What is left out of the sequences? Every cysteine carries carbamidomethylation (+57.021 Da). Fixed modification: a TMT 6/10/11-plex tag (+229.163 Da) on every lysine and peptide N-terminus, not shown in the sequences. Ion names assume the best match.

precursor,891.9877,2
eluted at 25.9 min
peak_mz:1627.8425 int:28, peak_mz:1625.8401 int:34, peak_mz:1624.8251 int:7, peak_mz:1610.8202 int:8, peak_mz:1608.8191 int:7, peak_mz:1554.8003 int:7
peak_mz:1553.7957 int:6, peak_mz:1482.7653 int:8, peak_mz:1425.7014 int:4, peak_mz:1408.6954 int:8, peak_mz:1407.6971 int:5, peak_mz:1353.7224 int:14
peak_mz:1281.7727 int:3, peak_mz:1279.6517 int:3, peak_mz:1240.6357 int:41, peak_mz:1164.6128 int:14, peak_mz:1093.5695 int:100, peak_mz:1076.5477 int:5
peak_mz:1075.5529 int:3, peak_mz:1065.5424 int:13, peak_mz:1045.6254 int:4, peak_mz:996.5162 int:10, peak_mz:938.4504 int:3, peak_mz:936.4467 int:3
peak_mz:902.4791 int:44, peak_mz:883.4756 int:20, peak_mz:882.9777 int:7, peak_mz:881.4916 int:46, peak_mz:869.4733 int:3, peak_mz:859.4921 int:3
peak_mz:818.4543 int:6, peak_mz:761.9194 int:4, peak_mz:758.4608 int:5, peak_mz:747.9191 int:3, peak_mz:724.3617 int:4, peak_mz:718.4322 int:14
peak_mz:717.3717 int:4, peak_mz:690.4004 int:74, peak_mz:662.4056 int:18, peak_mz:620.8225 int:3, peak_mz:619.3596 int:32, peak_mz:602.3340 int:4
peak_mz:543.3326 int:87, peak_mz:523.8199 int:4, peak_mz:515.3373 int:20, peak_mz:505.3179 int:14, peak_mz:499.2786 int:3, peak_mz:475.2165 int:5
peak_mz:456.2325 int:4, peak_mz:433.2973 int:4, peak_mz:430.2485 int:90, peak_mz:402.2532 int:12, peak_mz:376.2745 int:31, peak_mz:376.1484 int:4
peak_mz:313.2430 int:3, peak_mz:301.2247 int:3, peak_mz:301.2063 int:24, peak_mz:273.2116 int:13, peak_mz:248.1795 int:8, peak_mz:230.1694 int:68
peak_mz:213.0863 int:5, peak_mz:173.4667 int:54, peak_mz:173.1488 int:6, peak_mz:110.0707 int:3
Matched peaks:
  376.2745 y1 +K
  505.3179 y2 +E
  619.3596 y3 +N
  718.4322 y4 +V
  881.4916 y5 +Y
  996.5162 y6 +D
  1093.5695 y7 +P
  1240.6357 y8 +F
  620.8225 y8 2+
  1353.7224 y9 +I
  1482.7653 y10 +E
  301.2063 b1 +A
  430.2485 b2 +E
  543.3326 b3 +I
  690.4004 b4 +F
  902.4791 b6 +PD
  1065.5424 b7 +Y
  1164.6128 b8 +V
  1407.6971 b10 +NE
  602.3340 y3-NH3
  1075.5529 y7-H2O
  1076.5477 y7-NH3
  273.2116 a1
  402.2532 a2
  515.3373 a3
  662.4056 a4
  882.9777 precursor-H2O 2+
  883.4756 precursor-NH3 2+
  213.0863 int. PD
  376.1484 int. PDY
  475.2165 int. PDYV
  230.1694 tag ion
  1408.6954 b10 M+1
Leading candidate: AEIFPDYVNEK
Assignment confidence: 99%
Chemical formula: C77[13C]8H129N15[15N]2O24; Cleavages seen: 10 of 10; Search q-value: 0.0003; Protein match: NmrA-like domain-containing protein (CTHT_0072310, G0SFV9); Protein positions: 164-174; Precursor neutral mass: 1781.961 Da; Order not shown by the fragments: none

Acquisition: Species sampled: Thermochaetoides thermophila. The sample: strain: CGMCC 3.17990; material: mycelium; medium: CCM medium; time: 3 days growth; temperature: 30, 50 and 55 °C mixed in one TMT set; fraction: 12. Peptides were generated by digestion with trypsin. For these measurements the instrument was Q Exactive Plus and fragmentation was done by HCD.